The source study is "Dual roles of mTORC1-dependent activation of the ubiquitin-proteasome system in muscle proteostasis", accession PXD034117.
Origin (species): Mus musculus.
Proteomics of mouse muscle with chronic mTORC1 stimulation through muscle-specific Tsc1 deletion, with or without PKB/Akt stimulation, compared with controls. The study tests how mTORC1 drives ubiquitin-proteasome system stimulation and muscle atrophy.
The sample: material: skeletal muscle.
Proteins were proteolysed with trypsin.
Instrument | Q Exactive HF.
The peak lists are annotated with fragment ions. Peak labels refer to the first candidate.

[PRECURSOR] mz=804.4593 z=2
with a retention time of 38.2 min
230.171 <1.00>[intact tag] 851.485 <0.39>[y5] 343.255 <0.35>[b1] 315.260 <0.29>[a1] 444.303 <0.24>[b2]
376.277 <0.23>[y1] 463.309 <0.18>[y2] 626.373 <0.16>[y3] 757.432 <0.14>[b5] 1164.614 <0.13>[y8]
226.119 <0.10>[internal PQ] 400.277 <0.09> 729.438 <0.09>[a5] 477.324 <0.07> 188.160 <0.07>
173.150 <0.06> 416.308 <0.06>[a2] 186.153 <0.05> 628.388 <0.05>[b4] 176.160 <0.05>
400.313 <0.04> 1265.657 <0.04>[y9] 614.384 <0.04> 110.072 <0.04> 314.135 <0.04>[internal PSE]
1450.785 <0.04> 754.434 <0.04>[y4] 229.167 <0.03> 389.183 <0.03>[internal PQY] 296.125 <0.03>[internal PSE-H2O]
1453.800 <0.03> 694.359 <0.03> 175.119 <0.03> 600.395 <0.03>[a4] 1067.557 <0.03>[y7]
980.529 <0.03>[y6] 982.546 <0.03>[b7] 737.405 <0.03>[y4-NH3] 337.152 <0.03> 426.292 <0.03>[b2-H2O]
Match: (+229.16)-ITPSEPQYSK(+229.16) (confidence 0.99)
PTMs: a TMT 6/10/11-plex tag on the N-terminus and a TMT 6/10/11-plex tag on K10
Chemical formula: C67[13C]8H120N14[15N]2O22
Error: +4.2 ppm
Matched intensity: 84%
Cleavages seen: 9 of 9
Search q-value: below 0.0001
Stretches of unproven order: none